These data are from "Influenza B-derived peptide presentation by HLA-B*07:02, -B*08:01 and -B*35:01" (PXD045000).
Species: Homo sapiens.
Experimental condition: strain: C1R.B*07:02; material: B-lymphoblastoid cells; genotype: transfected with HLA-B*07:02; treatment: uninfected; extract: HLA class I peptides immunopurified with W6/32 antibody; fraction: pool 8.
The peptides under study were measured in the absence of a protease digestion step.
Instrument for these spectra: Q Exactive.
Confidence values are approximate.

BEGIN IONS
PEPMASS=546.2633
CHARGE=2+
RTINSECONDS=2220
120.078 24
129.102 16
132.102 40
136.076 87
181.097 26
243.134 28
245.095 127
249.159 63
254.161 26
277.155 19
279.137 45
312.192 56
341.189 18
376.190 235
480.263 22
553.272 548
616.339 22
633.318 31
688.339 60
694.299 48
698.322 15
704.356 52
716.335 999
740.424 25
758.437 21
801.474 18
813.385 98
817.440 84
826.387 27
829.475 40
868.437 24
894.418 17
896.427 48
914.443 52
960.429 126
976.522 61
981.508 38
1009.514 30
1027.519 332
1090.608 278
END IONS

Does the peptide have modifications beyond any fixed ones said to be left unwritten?
The answer is yes: oxidation on M8.

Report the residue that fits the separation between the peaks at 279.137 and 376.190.
A gap of 97.053 fits proline (P), residue mass 97.053.

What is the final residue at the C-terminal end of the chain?
It is leucine or isoleucine (L/I).

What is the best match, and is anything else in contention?
RPSPDYPM[Oxidation]L 99%

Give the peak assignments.
y1: 132.10
imm(Y): 136.08
internal-PM[Oxidation]: 245.10
b2: 254.16
y2: 279.14
y3-64: 312.19
b3: 341.19
y3: 376.19
b5: 553.27
a6: 688.34
b6-18: 698.32
b6: 716.34
b7: 813.39
b8-64: 896.43
b8: 960.43

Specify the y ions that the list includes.
y1, y2 and y3.

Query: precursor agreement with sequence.
Calculated m/z 546.2631 implies an error of +0.3 ppm.

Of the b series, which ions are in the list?
b2, b3, b5, b6, b7 and b8.

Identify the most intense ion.
For m/z 716.335, the assignment is b6: the first 6 residues (RPSPDY), charge 1+.